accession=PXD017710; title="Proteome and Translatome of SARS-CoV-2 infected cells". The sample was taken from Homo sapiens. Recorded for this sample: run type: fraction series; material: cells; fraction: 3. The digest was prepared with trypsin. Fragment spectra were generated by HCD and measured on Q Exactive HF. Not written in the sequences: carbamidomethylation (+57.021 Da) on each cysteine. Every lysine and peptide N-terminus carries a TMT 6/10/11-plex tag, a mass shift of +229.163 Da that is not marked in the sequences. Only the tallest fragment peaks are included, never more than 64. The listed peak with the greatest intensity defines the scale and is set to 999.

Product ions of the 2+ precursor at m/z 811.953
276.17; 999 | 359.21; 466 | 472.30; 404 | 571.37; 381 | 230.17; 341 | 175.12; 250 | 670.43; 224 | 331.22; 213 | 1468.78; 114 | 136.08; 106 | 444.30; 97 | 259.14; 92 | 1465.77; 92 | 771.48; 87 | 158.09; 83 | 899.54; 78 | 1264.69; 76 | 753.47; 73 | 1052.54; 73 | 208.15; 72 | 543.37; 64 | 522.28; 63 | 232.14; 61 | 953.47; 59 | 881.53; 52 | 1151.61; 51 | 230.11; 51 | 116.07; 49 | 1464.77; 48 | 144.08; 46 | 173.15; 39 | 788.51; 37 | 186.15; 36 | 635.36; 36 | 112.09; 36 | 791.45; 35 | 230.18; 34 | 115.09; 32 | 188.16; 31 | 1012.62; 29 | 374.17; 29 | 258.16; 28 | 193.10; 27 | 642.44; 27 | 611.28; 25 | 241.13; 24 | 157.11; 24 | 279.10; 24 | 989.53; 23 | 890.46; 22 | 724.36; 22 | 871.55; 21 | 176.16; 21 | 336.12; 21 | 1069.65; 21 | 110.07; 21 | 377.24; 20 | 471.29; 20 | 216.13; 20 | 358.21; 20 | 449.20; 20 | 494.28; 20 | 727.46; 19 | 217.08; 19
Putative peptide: ELVVTQLGYDTR - 0.99
Modified residues: only the fixed ones
Elemental formula: C69[13C]4H120N17[15N]O23
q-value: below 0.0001
Marked peaks:
ion	m/z
y2	276.17
b1	359.21
b2	472.30
b3	571.37
intact tag	230.17
y1	175.12
b4	670.43
a1	331.22
Y immonium	136.08
a2	444.30
y2-NH3	259.14
b5	771.48
y1-NH3	158.09
b6	899.54
y11	1264.69
b5-H2O	753.47
y9	1052.54
a3	543.37
y8	953.47
b6-H2O	881.53
y10	1151.61
int TQ	230.11
R-NH3 immonium	112.09
b7	1012.62
y3-NH3	374.17
y2-H2O	258.16
a4	642.44
y5	611.28
y1-H2O	157.11
int YD	279.10
y6	724.36
a6	871.55
int GYD	336.12
b8	1069.65
int LGYD	449.20
int DT	217.08
Another precursor seems to contribute: EYIVGLSVETER (2+, m/z 812.45): b2 522.28, b3 635.36, b5 791.45, y8 890.46, y9 989.53